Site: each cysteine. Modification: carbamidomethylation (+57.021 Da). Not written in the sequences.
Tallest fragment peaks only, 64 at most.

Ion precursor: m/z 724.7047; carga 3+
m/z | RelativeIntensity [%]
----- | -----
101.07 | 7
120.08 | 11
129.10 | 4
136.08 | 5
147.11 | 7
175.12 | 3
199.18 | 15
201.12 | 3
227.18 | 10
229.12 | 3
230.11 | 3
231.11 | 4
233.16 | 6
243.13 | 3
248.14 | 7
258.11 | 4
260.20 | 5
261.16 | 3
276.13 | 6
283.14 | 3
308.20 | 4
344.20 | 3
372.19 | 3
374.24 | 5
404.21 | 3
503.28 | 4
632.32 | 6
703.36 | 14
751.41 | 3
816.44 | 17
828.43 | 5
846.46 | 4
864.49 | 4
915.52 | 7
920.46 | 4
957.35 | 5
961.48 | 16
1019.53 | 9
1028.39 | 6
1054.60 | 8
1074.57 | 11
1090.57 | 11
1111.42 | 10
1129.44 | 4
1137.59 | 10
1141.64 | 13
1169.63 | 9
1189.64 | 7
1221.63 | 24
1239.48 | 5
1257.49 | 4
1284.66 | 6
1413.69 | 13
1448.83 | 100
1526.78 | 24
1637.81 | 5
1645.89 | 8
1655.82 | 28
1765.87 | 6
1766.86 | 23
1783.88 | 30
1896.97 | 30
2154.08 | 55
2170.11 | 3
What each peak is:
175.12 y1
828.43 y7
1054.60 y9
1169.63 y10
1284.66 y11
1413.69 y12
1526.78 y13
1655.82 y14
1783.88 y15
1896.97 y16
276.13 b2
1637.81 y14-H2O
1765.87 y15-H2O
1766.86 y15-NH3
372.19 b3-NH3
101.07 a1
248.14 a2
120.08 Imm-F
Best match: QFIQELEDDILPAEAERR
Confidence: very strong
Not ruled out: -
Modified residues: none; Calculated monoisotopic mass: 2171.0859 Da; Mass error: +2.9 ppm; Share of listed intensity explained: 33%; Bond coverage: 10 of 17; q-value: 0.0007; Precursor neutral mass: 2171.092 Da

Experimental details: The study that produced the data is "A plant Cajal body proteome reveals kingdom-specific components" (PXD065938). Origin (species): Nicotiana benthamiana. Experimental condition: material: leaf nuclear fractions and isolated Cajal bodies; extract: fluorescence-activated sorted nuclei and particles, crosslink reversed; method: label-free, Orbitrap Exploris 480, top20 HCD; pooled peak list. Enzymatic digestion was performed using trypsin. These are deconvoluted peaks, so an ion of higher charge, the precursor included, can appear at its 1+ m/z.